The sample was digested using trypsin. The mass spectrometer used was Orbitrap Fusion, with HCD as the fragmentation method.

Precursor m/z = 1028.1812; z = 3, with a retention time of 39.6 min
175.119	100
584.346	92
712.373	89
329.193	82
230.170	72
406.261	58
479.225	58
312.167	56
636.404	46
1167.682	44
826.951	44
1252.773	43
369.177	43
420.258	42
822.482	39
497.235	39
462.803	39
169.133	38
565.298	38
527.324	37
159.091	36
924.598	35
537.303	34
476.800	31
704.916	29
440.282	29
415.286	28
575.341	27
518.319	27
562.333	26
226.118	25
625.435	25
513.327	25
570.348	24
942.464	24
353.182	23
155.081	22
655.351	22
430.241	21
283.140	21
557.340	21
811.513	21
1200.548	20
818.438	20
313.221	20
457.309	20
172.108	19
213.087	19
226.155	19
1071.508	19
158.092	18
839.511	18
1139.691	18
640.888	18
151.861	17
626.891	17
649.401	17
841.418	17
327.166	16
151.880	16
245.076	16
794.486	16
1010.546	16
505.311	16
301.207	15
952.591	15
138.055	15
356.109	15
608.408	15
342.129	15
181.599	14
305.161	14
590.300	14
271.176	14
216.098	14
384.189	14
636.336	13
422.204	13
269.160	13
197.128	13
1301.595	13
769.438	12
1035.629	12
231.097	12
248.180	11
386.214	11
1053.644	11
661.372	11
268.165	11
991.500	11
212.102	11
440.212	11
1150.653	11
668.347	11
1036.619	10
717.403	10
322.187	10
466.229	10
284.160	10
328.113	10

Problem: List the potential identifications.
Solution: [TMT6plex]-ARPVWITNLQEDETEETEGPQTPGR (almost certain)

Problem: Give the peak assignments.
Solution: 175.12 [y1], 584.35 [b8(2+)], 712.37 [y7], 329.19 [y3], 230.17 [intact tag], 312.17 [y3-NH3], 636.40 [b4-NH3], 1167.68 [b8], 826.95 [b12(2+)], 420.26 [b5(2+)], 822.48 [b5-NH3], 169.13 [internal-PV-CO], 527.32 [b7(2+)], 159.09 [immonium W], 924.60 [a6], 476.80 [b6(2+)], 704.92 [b10(2+)], 440.28 [b2-NH3], 575.34 [b8-H2O(2+)], 518.32 [b7-H2O(2+)], 226.12 [internal-PQ], 942.46 [y9], 155.08 [internal-GP], 655.35 [y6], 430.24 [y4], 283.14 [internal-GPQ], 811.51 [a5], 1200.55 [y11], 818.44 [b12-NH3(2+)], 457.31 [b2], 213.09 [internal-ET-H2O], 1071.51 [y10], 158.09 [y1-NH3], 839.51 [b5], 1139.69 [a8], 640.89 [b9(2+)], 841.42 [y8], 327.17 [internal-PQT], 245.08 [internal-ED], 301.21 [b1], 952.59 [b6], 216.10 [internal-TN], 384.19 [internal-GPQT], 197.13 [internal-PV], 1301.60 [y12], 769.44 [b11(2+)], 1035.63 [b7-H2O], 231.10 [internal-ET], 1053.64 [b7], 1150.65 [b8-NH3], 1036.62 [b7-NH3]

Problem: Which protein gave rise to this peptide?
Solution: Similar to WD repeat domain 53 (Predicted), isoform CRA_a (Wdr53, A6IRS7), residues 169 to 193.